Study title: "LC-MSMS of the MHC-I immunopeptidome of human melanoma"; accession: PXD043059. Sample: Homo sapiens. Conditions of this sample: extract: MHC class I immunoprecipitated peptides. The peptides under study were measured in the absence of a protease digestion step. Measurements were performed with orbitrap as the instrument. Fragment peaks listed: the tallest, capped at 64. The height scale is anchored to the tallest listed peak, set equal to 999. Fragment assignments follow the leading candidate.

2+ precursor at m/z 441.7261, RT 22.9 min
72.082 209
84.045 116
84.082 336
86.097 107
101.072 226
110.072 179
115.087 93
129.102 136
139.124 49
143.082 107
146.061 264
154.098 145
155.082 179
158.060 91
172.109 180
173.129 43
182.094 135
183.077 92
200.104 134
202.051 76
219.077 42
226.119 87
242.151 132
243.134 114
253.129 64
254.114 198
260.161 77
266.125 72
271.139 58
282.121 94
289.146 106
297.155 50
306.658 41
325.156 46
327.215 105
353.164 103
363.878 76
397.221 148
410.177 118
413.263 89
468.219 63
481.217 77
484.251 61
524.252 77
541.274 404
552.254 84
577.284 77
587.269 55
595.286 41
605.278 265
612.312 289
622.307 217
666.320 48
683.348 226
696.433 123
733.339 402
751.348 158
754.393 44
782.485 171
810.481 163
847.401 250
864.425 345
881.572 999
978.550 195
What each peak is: y2 260.161, y3 397.221, y4 484.251, y5 541.274, y6 612.312, y6^2+ 306.658, y7 683.348, y8 754.393, b2 200.104, b3 271.139, b8 751.348, y2-H2O 242.151, y2-NH3 243.134, y5-NH3 524.252, y6-NH3 595.286, y7-NH3 666.320, b2-H2O 182.094, b2-NH3 183.077, b3-H2O 253.129, b3-NH3 254.114, b4-NH3 325.156, b6-H2O 468.219, b7-H2O 605.278, b8-H2O 733.339, a1 101.072, a2 172.109, internal AA-CO 115.087, internal AA 143.082, internal HQ 266.125, internal GSH 282.121, internal GSHQ 410.177, Q-NH3 immonium 84.045, L/I immonium 86.097, H immonium 110.072
First choice: QAAAGSHQL
Confidence: high, 99%
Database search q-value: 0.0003; Protein: Rho GTPase-activating protein 17 (ARHGAP17, Q68EM7); Species: Homo sapiens; Measured neutral mass: 881.438 Da; Residues the ladder does not order: none